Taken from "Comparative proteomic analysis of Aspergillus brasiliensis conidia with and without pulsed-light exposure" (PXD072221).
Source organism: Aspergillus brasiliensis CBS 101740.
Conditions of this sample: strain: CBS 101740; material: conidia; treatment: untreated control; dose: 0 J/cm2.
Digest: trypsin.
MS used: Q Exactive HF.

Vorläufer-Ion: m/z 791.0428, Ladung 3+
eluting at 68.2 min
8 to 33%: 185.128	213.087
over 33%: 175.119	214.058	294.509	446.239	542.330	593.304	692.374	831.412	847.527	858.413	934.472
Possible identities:
  SSPGRPFEFPDGYNQVFGVDR (90%)
Modifications: none
Theoretical neutral mass: 2370.1029 Da
Precursor mass error: +1.5 ppm
Backbone bonds with an ion: 6 of 20
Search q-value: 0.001
Measured neutral mass: 2370.107 Da
Matched peaks: 175.12 y1; 446.24 y4; 593.30 y5; 692.37 y6; 934.47 y8; 858.41 b8; 213.09 internal-PD